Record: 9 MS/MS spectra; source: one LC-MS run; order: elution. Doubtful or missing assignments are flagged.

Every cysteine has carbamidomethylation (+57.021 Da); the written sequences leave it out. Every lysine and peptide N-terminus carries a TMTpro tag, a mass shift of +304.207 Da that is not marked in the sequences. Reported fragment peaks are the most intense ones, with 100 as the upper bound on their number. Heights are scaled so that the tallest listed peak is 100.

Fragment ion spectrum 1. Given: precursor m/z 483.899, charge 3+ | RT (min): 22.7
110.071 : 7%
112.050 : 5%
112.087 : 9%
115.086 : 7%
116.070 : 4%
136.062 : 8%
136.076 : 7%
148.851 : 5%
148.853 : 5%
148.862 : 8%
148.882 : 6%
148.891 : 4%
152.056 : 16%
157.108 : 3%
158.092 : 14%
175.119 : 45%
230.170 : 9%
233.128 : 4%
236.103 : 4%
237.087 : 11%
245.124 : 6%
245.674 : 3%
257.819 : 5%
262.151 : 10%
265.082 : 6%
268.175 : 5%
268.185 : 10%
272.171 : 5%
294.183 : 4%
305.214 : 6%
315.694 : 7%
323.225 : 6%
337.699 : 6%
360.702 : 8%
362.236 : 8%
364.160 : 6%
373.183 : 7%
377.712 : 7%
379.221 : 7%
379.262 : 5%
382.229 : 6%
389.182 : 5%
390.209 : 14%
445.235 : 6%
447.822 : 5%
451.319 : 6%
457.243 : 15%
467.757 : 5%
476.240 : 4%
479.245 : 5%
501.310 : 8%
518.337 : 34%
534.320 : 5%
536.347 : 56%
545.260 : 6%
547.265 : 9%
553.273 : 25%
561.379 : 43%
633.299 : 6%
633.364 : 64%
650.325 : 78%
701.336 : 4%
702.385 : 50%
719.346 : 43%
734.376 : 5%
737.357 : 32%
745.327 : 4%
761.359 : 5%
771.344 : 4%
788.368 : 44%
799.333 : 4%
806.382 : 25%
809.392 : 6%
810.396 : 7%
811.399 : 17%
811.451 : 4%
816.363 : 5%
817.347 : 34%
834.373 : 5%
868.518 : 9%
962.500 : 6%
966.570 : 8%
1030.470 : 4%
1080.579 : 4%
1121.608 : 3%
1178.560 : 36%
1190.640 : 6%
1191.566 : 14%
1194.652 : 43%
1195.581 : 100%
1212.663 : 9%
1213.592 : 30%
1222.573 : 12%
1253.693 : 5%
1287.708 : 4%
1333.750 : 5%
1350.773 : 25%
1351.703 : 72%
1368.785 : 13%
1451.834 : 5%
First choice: GRDS[+79.9663]PYQSR, probability 0.99
Ions assigned:
* 175.119 = y1
* 262.151 = y2
* 390.209 = y3
* 553.273 = y4
* 650.325 = y5
* 362.236 = b1
* 518.337 = b2
* 633.364 = b3
* 157.108 = y1-H2O
* 158.092 = y1-NH3
* 245.124 = y2-NH3
* 373.183 = y3-NH3
* 633.299 = y5-NH3
* 719.346 = y6-H3PO4
* 834.373 = y7-H3PO4
* 501.310 = b2-NH3
* 702.385 = b4-H3PO4
* 962.500 = b6-H3PO4
* 389.182 = internal-PYQ
* 112.087 = immonium R-NH3
* 136.076 = immonium Y
* 305.214 = whole tag

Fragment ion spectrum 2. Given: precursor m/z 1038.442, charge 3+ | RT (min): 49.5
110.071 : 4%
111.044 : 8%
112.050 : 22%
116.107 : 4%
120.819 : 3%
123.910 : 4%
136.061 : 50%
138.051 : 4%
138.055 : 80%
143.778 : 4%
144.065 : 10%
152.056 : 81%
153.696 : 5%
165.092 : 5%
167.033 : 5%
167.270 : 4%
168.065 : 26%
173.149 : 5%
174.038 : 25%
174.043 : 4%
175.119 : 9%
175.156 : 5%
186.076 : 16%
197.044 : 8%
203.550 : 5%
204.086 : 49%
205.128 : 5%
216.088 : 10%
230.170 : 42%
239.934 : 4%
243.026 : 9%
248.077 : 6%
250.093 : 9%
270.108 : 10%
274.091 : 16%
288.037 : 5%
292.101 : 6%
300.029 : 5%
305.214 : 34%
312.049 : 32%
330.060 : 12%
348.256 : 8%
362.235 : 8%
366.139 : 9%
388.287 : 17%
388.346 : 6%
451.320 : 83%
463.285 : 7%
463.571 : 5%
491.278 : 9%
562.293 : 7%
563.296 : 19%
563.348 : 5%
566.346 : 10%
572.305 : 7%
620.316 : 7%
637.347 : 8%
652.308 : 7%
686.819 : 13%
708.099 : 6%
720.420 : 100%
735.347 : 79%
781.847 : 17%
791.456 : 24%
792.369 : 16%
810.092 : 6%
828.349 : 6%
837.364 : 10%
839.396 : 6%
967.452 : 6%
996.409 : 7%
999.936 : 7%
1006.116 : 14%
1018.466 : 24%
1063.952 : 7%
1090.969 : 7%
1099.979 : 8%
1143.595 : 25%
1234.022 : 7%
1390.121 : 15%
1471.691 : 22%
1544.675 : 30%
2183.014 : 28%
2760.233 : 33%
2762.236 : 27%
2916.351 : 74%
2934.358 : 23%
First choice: GEEDGPEERS[+79.9663]GDETPGS[+79.9663]EAPGDK, probability 0.75; alternatively GEEDGPEERSGDET[+79.9663]PGS[+79.9663]EAPGDK, probability 0.20
Localization is not certain.
Ions assigned (first sequence):
* 451.320 = y1
* 566.346 = y2
* 720.420 = y4
* 791.456 = y5
* 362.235 = b1
* 491.278 = b2
* 620.316 = b3
* 735.347 = b4
* 792.369 = b5
* 1018.466 = b7
* 652.308 = b9²⁺
* 1143.595 = y9-H3PO4
* 572.305 = y9-H3PO4²⁺
* 686.819 = b10-H3PO4²⁺
* 1544.675 = b12-H3PO4
* 837.364 = b13-H3PO4²⁺
* 463.285 = a2
* 270.108 = internal-DGP
* 305.214 = whole tag

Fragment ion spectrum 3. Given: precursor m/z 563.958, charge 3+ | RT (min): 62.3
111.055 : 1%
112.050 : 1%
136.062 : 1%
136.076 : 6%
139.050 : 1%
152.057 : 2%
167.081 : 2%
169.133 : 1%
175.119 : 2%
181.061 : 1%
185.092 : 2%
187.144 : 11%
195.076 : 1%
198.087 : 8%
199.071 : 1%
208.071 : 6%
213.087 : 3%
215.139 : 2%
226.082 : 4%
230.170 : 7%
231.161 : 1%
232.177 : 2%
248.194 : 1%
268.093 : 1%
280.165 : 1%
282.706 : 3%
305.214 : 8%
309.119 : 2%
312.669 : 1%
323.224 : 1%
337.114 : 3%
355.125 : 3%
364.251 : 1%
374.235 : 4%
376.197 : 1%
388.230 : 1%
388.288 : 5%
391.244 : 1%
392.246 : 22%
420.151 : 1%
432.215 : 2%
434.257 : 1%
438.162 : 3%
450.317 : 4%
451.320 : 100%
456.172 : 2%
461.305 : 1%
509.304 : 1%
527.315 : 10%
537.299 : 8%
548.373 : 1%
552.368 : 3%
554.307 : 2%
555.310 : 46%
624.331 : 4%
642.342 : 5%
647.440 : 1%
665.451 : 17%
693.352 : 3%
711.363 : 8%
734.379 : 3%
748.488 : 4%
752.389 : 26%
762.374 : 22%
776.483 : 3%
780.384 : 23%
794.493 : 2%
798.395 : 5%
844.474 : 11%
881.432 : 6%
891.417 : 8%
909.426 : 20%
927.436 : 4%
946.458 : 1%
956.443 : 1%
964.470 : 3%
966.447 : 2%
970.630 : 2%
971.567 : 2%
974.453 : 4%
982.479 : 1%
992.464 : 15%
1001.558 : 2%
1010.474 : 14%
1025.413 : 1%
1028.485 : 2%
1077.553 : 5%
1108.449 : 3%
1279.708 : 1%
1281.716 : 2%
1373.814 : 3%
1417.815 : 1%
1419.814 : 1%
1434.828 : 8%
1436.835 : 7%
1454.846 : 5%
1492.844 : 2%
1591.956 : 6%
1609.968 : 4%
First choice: SYSS[+79.9663]SETLK, probability 0.60; alternatively SYSSS[+79.9663]ETLK, probability 0.30; alternatively SYS[+79.9663]SSETLK, probability 0.10
Localization is not certain.
Ions assigned (first sequence):
* 451.320 = y1
* 282.706 = y2²⁺
* 665.451 = y3
* 794.493 = y4
* 392.246 = b1
* 555.310 = b2
* 642.342 = b3
* 1025.413 = b6
* 647.440 = y3-H2O
* 776.483 = y4-H2O
* 537.299 = b2-H2O
* 624.331 = b3-H2O
* 711.363 = b4-H3PO4
* 798.395 = b5-H3PO4
* 927.436 = b6-H3PO4
* 1028.485 = b7-H3PO4
* 1108.449 = b7-H2O
* 364.251 = a1
* 527.315 = a2
* 187.144 = internal-TL-CO
* 215.139 = internal-TL
* 136.076 = immonium Y
* 305.214 = whole tag

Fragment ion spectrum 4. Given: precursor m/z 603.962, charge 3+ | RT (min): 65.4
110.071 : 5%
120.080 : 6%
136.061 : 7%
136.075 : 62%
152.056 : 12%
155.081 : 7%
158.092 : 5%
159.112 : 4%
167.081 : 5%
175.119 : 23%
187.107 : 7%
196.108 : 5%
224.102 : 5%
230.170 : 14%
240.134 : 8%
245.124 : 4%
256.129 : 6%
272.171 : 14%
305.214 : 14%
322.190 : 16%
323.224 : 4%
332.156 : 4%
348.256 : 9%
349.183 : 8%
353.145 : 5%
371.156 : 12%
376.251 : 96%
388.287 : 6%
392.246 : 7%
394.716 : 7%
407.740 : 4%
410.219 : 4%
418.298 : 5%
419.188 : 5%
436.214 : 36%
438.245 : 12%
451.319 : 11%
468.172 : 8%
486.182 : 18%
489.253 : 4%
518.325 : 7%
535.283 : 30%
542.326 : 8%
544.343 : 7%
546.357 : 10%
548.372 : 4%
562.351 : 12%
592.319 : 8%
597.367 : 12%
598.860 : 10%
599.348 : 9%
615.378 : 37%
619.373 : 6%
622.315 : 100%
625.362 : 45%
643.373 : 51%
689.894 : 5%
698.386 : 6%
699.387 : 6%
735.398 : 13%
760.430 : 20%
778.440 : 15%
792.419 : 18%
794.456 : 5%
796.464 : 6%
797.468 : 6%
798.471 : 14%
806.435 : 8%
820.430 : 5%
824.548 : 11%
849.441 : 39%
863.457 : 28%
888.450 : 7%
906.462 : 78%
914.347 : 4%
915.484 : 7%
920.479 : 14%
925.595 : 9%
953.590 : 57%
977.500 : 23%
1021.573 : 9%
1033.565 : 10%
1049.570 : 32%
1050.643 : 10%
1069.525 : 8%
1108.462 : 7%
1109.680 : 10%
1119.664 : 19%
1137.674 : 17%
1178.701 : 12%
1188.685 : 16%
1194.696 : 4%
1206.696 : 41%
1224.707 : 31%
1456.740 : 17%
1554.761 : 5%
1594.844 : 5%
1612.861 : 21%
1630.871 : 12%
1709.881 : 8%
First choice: APS[+79.9663]TYGGGLSVSSSR, probability 0.85; alternatively APST[+79.9663]YGGGLSVSSSR, probability 0.10
Localization is not certain.
Ions assigned (first sequence):
* 175.119 = y1
* 349.183 = y3
* 436.214 = y4
* 535.283 = y5
* 622.315 = y6
* 735.398 = y7
* 792.419 = y8
* 849.441 = y9
* 906.462 = y10
* 1069.525 = y11
* 376.251 = b1
* 158.092 = y1-NH3
* 245.124 = y2-NH3
* 332.156 = y3-NH3
* 419.188 = y4-NH3
* 888.450 = y10-H2O
* 542.326 = b3-H3PO4
* 643.373 = b4-H3PO4
* 806.435 = b5-H3PO4
* 863.457 = b6-H3PO4
* 920.479 = b7-H3PO4
* 977.500 = b8-H3PO4
* 348.256 = a1
* 159.112 = internal-SV-CO
* 187.107 = internal-SV
* 136.075 = immonium Y
* 305.214 = whole tag

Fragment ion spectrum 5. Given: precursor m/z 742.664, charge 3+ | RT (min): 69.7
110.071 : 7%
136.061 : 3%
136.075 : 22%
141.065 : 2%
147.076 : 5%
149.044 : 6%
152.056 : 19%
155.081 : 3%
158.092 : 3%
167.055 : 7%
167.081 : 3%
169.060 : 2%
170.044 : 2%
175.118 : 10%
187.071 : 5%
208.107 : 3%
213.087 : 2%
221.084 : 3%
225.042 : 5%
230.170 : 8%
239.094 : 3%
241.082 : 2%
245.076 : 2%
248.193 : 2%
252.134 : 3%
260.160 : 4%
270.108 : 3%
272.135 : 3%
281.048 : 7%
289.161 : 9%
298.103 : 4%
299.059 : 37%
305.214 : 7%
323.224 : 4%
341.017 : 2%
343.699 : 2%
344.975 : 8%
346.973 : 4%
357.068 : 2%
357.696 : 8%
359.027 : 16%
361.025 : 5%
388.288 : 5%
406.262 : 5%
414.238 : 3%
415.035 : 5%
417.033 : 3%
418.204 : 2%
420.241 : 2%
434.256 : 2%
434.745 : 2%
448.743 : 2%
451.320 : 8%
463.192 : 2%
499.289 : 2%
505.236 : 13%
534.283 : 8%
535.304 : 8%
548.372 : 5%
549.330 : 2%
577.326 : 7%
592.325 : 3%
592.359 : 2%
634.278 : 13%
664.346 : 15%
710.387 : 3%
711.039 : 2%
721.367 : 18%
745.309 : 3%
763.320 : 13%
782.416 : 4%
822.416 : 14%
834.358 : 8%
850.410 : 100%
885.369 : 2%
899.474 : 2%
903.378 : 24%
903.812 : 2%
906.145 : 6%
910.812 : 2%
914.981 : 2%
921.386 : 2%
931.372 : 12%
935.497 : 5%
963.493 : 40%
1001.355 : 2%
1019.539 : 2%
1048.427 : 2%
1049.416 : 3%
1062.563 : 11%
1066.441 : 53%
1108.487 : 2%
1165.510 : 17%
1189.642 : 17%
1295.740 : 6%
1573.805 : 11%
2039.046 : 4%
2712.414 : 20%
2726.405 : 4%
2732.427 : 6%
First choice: TEEGEIVYS[+79.9663]AEESENR, probability 0.99
Ions assigned:
* 175.118 = y1
* 289.161 = y2
* 418.204 = y3
* 505.236 = y4
* 634.278 = y5
* 763.320 = y6
* 834.358 = y7
* 1001.355 = y8
* 406.262 = b1
* 535.304 = b2
* 664.346 = b3
* 721.367 = b4
* 850.410 = b5
* 963.493 = b6
* 1062.563 = b7
* 158.092 = y1-NH3
* 272.135 = y2-NH3
* 745.309 = y6-H2O
* 903.378 = y8-H3PO4
* 1066.441 = y9-H3PO4
* 1165.510 = y10-H3PO4
* 822.416 = a5
* 935.497 = a6
* 169.060 = internal-EG-H2O
* 187.071 = internal-EG
* 136.075 = immonium Y
* 305.214 = whole tag

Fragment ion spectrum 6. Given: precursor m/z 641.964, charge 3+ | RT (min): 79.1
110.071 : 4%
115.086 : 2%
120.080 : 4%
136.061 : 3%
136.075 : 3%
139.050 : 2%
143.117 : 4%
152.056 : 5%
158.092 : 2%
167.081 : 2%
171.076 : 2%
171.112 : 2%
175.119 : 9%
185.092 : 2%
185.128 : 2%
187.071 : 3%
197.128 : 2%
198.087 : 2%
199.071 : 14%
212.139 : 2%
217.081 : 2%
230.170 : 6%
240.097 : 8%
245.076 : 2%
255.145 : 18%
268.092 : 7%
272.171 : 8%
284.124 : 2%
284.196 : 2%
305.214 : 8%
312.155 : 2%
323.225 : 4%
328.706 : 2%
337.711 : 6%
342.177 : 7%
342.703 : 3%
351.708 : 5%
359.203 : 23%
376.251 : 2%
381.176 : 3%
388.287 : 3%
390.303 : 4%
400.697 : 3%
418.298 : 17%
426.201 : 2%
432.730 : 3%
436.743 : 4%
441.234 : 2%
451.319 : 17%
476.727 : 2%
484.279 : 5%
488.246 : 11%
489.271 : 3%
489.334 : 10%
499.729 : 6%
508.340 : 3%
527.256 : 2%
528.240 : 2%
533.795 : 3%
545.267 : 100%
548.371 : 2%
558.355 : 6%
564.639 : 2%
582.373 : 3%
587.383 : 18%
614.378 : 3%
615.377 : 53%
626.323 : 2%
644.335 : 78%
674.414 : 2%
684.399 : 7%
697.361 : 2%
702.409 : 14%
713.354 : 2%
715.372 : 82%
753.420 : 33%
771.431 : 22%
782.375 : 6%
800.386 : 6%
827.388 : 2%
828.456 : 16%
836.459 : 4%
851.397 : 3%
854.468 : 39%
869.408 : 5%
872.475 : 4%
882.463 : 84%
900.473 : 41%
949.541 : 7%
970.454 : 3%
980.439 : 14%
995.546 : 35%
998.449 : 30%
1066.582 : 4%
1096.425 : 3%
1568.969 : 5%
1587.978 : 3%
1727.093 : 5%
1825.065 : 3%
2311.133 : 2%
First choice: LAS[+79.9663]GSS[+79.9663]ELAVGESPR, probability 0.99
Ions assigned:
* 175.119 = y1
* 272.171 = y2
* 359.203 = y3
* 488.246 = y4
* 545.267 = y5
* 644.335 = y6
* 715.372 = y7
* 828.456 = y8
* 418.298 = b1
* 489.334 = b2
* 713.354 = b4
* 800.386 = b5
* 1096.425 = b7
* 158.092 = y1-NH3
* 255.145 = y2-NH3
* 342.177 = y3-NH3
* 527.256 = y5-H2O
* 528.240 = y5-NH3
* 626.323 = y6-H2O
* 697.361 = y7-H2O
* 558.355 = b3-H3PO4
* 615.377 = b4-H3PO4
* 702.409 = b5-H3PO4
* 782.375 = b5-H2O
* 869.408 = b6-H3PO4
* 998.449 = b7-H3PO4
* 390.303 = a1
* 143.117 = internal-AV-CO
* 167.081 = internal-SP-H2O
* 171.112 = internal-AV
* 185.092 = internal-SP
* 185.128 = internal-LA
* 187.071 = internal-GE
* 199.071 = internal-ES-H2O
* 217.081 = internal-ES
* 284.196 = internal-LAV
* 305.214 = whole tag

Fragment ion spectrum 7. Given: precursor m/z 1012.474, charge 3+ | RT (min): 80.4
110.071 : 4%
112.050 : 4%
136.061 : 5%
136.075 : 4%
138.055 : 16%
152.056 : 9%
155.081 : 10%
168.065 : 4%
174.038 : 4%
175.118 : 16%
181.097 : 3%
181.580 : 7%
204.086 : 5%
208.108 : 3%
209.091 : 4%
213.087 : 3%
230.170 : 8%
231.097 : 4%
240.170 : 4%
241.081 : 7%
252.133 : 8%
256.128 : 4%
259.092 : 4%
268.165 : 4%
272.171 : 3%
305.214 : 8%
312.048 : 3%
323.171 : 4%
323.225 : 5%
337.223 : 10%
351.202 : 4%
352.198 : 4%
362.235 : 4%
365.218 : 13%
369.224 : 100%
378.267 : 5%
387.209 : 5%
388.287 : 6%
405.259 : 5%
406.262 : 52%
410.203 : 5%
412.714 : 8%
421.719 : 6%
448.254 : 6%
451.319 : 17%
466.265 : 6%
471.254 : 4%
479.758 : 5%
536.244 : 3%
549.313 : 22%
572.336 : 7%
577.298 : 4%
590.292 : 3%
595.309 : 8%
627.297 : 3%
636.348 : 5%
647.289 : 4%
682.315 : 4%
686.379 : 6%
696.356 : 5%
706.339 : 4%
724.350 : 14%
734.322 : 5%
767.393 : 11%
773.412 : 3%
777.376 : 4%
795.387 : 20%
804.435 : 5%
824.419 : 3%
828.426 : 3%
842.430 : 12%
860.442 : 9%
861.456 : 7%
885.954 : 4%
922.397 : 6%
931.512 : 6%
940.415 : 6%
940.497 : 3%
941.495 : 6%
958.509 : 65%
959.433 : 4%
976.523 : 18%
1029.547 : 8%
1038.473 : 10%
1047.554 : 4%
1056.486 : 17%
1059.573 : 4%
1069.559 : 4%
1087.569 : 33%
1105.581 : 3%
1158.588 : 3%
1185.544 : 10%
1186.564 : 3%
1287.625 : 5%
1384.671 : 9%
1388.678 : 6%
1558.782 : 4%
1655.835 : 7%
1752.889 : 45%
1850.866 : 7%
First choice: TPS[+79.9663]NSSVQPPGLTEEAPGPASPT[+79.9663]PPR, probability 0.70; alternatively TPSNS[+79.9663]SVQPPGLTEEAPGPASPT[+79.9663]PPR, probability 0.20
Localization is not certain.
Ions assigned (first sequence):
* 175.118 = y1
* 272.171 = y2
* 369.224 = y3
* 647.289 = y5
* 734.322 = y6
* 959.433 = y9
* 1056.486 = y10
* 1850.866 = y18
* 406.262 = b1
* 1185.544 = b8
* 352.198 = y3-NH3
* 549.313 = y5-H3PO4
* 636.348 = y6-H3PO4
* 804.435 = y8-H3PO4
* 861.456 = y9-H3PO4
* 958.509 = y10-H3PO4
* 1038.473 = y10-H2O
* 479.758 = y10-H3PO4²⁺
* 1029.547 = y11-H3PO4
* 1158.588 = y12-H3PO4
* 1287.625 = y13-H3PO4
* 1388.678 = y14-H3PO4
* 1558.782 = y16-H3PO4
* 1655.835 = y17-H3PO4
* 828.426 = y17-H3PO4²⁺
* 1752.889 = y18-H3PO4
* 572.336 = b3-H3PO4
* 686.379 = b4-H3PO4
* 773.412 = b5-H3PO4
* 860.442 = b6-H3PO4
* 940.415 = b6-H2O
* 1087.569 = b8-H3PO4
* 378.267 = a1
* 155.081 = internal-PG
* 213.087 = internal-TE-H2O
* 231.097 = internal-TE
* 241.081 = internal-EE-H2O
* 252.133 = internal-PPG
* 256.128 = internal-PAS
* 259.092 = internal-EE
* 268.165 = internal-PGL
* 323.171 = internal-QPP
* 365.218 = internal-PPGL
* 410.203 = internal-PGPAS
* 466.265 = internal-PPGLT
* 595.309 = internal-PPGLTE
* 627.297 = internal-PGLTEE
* 305.214 = whole tag

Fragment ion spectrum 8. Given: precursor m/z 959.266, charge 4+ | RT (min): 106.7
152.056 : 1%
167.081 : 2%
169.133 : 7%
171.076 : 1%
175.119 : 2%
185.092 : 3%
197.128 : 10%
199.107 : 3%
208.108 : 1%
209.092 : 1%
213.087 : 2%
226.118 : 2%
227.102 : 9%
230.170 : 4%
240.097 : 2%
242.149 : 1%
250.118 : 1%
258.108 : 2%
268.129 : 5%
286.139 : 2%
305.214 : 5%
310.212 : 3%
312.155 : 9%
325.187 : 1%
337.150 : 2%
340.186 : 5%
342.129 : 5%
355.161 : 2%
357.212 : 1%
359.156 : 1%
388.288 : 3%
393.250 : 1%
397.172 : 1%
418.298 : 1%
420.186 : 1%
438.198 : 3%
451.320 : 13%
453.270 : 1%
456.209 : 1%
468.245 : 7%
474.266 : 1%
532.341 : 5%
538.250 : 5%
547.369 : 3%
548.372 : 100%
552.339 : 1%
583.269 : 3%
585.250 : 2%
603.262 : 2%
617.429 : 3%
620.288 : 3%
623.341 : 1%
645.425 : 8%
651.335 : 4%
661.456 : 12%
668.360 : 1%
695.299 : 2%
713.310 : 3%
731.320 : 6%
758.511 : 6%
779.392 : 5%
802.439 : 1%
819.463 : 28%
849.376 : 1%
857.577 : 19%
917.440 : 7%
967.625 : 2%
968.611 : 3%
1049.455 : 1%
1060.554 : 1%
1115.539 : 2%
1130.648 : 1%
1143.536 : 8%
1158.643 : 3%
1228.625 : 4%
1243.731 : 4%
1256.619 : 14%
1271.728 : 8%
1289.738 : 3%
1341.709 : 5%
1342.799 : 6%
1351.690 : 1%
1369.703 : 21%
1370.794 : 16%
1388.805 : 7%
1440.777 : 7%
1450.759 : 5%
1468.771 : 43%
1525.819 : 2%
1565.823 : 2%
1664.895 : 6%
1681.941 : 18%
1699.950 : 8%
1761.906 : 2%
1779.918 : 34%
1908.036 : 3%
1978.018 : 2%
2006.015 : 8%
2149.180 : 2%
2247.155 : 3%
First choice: SSTRT[+79.9663]PELIVPVDPELQPSTSTEQPVIPK, probability 0.55; alternatively SS[+79.9663]TRTPELIVPVDPELQPSTSTEQPVIPK, probability 0.30; alternatively SST[+79.9663]RTPELIVPVDPELQPSTSTEQPVIPK, probability 0.15
Localization is not certain.
Ions assigned (first sequence):
* 451.320 = y1
* 548.372 = y2
* 661.456 = y3
* 857.577 = y5
* 917.440 = b5
* 1143.536 = b7
* 1256.619 = b8
* 1369.703 = b9
* 1468.771 = b10
* 1565.823 = b11
* 1664.895 = b12
* 1779.918 = b13
* 2006.015 = b15
* 2247.155 = b17
* 968.611 = y6-NH3
* 819.463 = b5-H3PO4
* 1158.643 = b8-H3PO4
* 1271.728 = b9-H3PO4
* 1351.690 = b9-H2O
* 1370.794 = b10-H3PO4
* 1450.759 = b10-H2O
* 1681.941 = b13-H3PO4
* 1761.906 = b13-H2O
* 1908.036 = b15-H3PO4
* 2149.180 = b17-H3PO4
* 1115.539 = a7
* 1228.625 = a8
* 1341.709 = a9
* 1440.777 = a10
* 1978.018 = a15
* 167.081 = internal-PS-H2O
* 169.133 = internal-VP-CO
* 185.092 = internal-PS
* 197.128 = internal-VP
* 199.107 = internal-PE-CO
* 209.092 = internal-PE-H2O
* 213.087 = internal-DP
* 226.118 = internal-QP
* 227.102 = internal-PE
* 240.097 = internal-EQ-H2O
* 242.149 = internal-LQ
* 258.108 = internal-EQ
* 268.129 = internal-PST-H2O
* 286.139 = internal-PST
* 310.212 = internal-IVP
* 312.155 = internal-PVD
* 325.187 = internal-QPV
* 337.150 = internal-EQP-H2O
* 340.186 = internal-PEL
* 342.129 = internal-DPE
* 355.161 = internal-EQP
* 359.156 = internal-TEQ
* 453.270 = internal-PELI
* 456.209 = internal-TEQP
* 468.245 = internal-PELQ
* 538.250 = internal-PVDPE
* 552.339 = internal-PELIV
* 603.262 = internal-PSTSTE
* 651.335 = internal-PVDPEL
* 305.214 = whole tag

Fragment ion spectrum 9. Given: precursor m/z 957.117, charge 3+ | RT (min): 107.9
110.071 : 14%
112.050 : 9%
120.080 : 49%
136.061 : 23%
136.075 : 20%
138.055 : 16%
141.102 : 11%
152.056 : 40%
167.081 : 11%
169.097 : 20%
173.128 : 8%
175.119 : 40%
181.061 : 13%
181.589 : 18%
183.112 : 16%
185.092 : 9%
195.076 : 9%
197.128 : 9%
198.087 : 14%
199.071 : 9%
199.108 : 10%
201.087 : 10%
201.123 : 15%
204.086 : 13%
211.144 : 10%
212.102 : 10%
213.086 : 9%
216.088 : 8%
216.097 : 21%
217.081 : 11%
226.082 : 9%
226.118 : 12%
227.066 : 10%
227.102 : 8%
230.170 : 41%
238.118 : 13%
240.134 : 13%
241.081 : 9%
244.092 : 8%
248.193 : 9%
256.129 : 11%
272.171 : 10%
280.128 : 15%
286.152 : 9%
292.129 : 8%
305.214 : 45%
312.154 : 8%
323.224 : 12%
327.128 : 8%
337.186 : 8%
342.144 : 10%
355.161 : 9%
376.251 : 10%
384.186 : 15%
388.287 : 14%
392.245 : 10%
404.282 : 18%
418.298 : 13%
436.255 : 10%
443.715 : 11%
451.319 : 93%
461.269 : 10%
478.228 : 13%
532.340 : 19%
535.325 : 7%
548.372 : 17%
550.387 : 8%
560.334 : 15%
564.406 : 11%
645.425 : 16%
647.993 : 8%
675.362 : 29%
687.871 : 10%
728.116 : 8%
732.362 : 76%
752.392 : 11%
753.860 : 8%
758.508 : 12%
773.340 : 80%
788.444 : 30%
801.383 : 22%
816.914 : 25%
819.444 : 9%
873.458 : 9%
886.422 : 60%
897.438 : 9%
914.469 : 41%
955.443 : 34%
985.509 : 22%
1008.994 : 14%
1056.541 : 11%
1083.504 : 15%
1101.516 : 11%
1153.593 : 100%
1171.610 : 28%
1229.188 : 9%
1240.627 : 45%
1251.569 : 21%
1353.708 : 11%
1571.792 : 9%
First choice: SS[+79.9663]VDLSQVSMLSPAALS[+79.9663]PASSSQR, probability 0.98
Ions assigned:
* 175.119 = y1
* 732.362 = y7
* 1251.569 = y12
* 392.245 = b1
* 773.340 = b4
* 886.422 = b5
* 1101.516 = b7
* 286.152 = y2-NH3
* 801.383 = y8-H3PO4
* 914.469 = y9-H3PO4
* 985.509 = y10-H3PO4
* 1056.541 = y11-H3PO4
* 1153.593 = y12-H3PO4
* 1240.627 = y13-H3PO4
* 1353.708 = y14-H3PO4
* 1571.792 = y16-H3PO4
* 461.269 = b2-H3PO4
* 560.334 = b3-H3PO4
* 675.362 = b4-H3PO4
* 788.444 = b5-H3PO4
* 955.443 = b6-H2O
* 238.118 = internal-SPA-H2O
* 240.134 = internal-PAA
* 256.129 = internal-SPA
* 305.214 = whole tag

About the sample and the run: Sample species: Mus musculus. Experimental condition: material: chondrocytes; extract: phosphopeptide enriched (Fe-NTA); fraction: 07. Proteolysis was carried out with trypsin. Acquired on Orbitrap Fusion Lumos.